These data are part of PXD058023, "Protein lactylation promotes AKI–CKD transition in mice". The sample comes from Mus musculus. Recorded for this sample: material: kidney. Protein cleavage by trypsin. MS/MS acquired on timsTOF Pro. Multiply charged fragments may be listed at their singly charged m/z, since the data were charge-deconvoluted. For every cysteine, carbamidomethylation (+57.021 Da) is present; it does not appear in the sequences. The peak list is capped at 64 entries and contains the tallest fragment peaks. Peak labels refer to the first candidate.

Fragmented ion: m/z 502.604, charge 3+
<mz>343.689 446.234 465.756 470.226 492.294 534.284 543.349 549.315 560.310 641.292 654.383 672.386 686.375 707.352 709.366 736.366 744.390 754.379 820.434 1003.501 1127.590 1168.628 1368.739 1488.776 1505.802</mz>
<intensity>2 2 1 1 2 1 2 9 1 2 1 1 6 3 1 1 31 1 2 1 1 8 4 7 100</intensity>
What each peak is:
343.689 → y6 2+
492.294 → y4
534.284 → y10 2+
549.315 → y5
686.375 → y6
707.352 → b6
820.434 → b7
1127.590 → b10
1168.628 → y11
1368.739 → y12
1505.802 → p
Call: HK(+72.02)TGPNLHGLFGR 90%
Molecular formula: C67H104N22O18
Calculated monoisotopic mass: 1504.7899 Da
Cleavages seen: 8 of 12
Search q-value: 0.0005
Residues the ladder does not order: G4-N6, F11-R13